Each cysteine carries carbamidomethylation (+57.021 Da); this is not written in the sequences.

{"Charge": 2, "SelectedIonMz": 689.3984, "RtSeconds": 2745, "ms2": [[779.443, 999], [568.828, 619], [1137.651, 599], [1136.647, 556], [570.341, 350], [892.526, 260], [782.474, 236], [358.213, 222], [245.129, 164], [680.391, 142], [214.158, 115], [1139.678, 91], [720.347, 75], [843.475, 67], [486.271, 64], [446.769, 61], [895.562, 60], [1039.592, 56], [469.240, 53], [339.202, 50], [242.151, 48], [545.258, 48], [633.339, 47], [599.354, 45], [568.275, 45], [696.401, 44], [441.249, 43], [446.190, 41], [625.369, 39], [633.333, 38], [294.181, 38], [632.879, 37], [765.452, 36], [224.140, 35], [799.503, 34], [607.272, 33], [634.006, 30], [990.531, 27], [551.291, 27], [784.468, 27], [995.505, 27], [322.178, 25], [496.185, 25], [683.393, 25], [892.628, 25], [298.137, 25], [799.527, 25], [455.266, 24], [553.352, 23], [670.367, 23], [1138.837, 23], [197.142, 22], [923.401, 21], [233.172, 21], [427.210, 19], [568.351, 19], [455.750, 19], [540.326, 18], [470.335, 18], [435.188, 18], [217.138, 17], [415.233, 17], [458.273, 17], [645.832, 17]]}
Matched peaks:
294.181	y2 +FK
441.249	y3 +F
779.443	y6 +PIQ
892.526	y7 +L
446.769	y7²⁺
1039.592	y8 +F
1136.647	y9 +P
568.828	y9²⁺
625.369	y10²⁺ +I
242.151	b2 +QI
339.202	b3 +P
486.271	b4 +F
599.354	b5 +L
696.401	b6 +P
224.140	b2-H2O
322.178	b3-NH3
469.240	b4-NH3
458.273	a4
680.391	p-H2O²⁺
245.129	int(PF)
358.213	int(IPF)
455.266	int(PFLP)
568.351	int(PFLPI)
633.339	int(PIQFF)
1137.651	y9 13C
Assignment: QIPFLPIQFFK - 0.99
Modified residues: none; Molecular formula: C71H104N14O14; Monoisotopic mass: 1376.7856 Da; Mass error: -2.5 ppm; Matched intensity: 70%; Bond coverage: 8 of 10; Measured neutral mass: 1376.782 Da; Residues whose order the peaks leave open: I7-Q8, F10-K11

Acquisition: Organism of origin: Flavobacterium sp. F52. Conditions of this sample: strain: DSM2064 (UW101); material: whole cells; medium: minimal A medium with glucose. The digesting enzyme was trypsin. The instrument was Orbitrap Fusion.